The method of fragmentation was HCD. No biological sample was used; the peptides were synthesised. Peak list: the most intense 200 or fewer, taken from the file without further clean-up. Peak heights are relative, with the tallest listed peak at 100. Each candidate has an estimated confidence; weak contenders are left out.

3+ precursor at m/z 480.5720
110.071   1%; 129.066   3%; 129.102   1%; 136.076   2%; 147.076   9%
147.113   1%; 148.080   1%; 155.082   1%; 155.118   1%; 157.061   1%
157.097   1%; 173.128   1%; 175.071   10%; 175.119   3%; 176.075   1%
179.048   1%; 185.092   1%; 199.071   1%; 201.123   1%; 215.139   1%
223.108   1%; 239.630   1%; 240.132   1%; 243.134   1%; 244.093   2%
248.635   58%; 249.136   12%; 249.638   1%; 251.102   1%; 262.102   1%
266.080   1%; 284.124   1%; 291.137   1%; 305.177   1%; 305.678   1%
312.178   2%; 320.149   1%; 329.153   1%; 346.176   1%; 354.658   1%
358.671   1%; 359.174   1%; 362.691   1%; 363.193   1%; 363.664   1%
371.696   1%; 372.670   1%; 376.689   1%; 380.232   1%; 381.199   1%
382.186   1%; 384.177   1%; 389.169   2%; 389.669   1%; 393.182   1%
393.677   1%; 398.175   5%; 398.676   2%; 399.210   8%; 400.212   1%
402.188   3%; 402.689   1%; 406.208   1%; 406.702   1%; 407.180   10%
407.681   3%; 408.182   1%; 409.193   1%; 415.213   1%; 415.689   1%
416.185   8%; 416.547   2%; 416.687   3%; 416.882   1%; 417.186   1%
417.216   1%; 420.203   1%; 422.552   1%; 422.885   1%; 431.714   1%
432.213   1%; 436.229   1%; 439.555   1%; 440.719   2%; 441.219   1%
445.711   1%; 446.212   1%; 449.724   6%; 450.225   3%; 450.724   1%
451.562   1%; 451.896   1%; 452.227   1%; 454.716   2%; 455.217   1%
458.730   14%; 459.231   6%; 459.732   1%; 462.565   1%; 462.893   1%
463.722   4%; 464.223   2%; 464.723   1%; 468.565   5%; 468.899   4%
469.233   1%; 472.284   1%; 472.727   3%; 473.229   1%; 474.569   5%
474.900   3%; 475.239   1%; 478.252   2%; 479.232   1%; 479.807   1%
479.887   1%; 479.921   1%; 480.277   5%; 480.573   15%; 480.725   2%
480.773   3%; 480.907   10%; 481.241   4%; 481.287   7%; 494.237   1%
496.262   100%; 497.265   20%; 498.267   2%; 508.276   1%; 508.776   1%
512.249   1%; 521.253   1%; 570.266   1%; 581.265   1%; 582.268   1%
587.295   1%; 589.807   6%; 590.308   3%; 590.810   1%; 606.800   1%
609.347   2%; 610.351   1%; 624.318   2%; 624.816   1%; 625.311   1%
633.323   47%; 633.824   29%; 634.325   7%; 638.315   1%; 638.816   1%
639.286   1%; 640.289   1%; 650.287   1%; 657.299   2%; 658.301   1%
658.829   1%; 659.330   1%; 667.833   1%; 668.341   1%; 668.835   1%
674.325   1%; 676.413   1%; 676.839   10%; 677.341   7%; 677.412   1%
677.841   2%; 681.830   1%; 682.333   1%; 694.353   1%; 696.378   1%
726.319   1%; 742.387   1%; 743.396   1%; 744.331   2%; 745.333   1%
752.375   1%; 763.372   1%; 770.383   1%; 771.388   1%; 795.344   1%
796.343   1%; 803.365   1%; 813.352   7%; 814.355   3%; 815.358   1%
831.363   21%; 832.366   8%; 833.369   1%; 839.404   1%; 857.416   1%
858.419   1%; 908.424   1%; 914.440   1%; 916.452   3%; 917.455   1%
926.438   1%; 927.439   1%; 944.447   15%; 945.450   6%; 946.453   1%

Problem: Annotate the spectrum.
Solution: 175.119 y1, 312.178 y2, 399.210 y3, 496.262 y4, 248.635 y4^2, 609.347 y5, 305.177 y5^2, 696.378 y6, 508.276 y8^2, 589.807 y9^2, 633.323 y10^2, 422.552 y10^3, 676.839 y11^2, 451.562 y11^3, 175.071 b2, 262.102 b3, 581.265 b5, 291.137 b5^2, 744.331 b6, 372.670 b6^2, 831.363 b7, 416.185 b7^2, 944.447 b8, 472.727 b8^2, 521.253 b9^2, 381.199 y3-H2O, 382.186 y3-NH3, 478.252 y4-H2O, 239.630 y4-H2O^2, 624.318 y10-H2O^2, 667.833 y11-H2O^2, 157.061 b2-H2O, 244.093 b3-H2O, 726.319 b6-H2O, 363.664 b6-H2O^2, 813.352 b7-H2O, 407.180 b7-H2O^2, 926.438 b8-H2O, 463.722 b8-H2O^2, 512.249 b9-H2O^2, 147.076 a2, 803.365 a7, 916.452 a8, 474.569 precursor-H2O^3, 480.573 precursor^3, 157.097 internal PS-CO, 173.128 internal SI-CO, 185.092 internal PS, 201.123 internal SI, 223.108 internal SY-CO, 251.102 internal SY, 494.237 internal SSYR, 570.266 internal SYRY, 110.071 imm. H, 136.076 imm. Y, 148.080 a2 13C, 176.075 b2 13C, 240.132 y4-H2O^2 13C, 249.136 y4^2 13C, 249.638 y4^2 13C2, 305.678 y5^2 13C, 400.212 y3 13C, 407.681 b7-H2O^2 13C, 408.182 b7-H2O^2 13C2, 416.687 b7^2 13C, 417.186 b7^2 13C2, 422.885 y10^3 13C, 451.896 y11^3 13C, 452.227 y11^3 13C2, 464.223 b8-H2O^2 13C, 464.723 b8-H2O^2 13C2, 473.229 b8^2 13C, 474.900 precursor-H2O^3 13C, 475.239 precursor-H2O^3 13C2, 480.907 precursor^3 13C, 481.241 precursor^3 13C2, 497.265 y4 13C, 498.267 y4 13C2, 508.776 y8^2 13C, 582.268 b5 13C, 590.308 y9^2 13C, 590.810 y9^2 13C2, 610.351 y5 13C, 624.816 y10-H2O^2 13C, 633.824 y10^2 13C, 634.325 y10^2 13C2, 677.341 y11^2 13C, 677.841 y11^2 13C2, 745.333 b6 13C, 814.355 b7-H2O 13C, 815.358 b7-H2O 13C2, 832.366 b7 13C, 833.369 b7 13C2, 917.455 a8 13C, 927.439 b8-H2O 13C, 945.450 b8 13C, 946.453 b8 13C2

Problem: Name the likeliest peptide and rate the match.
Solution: SSSYRYSIPSHR - very high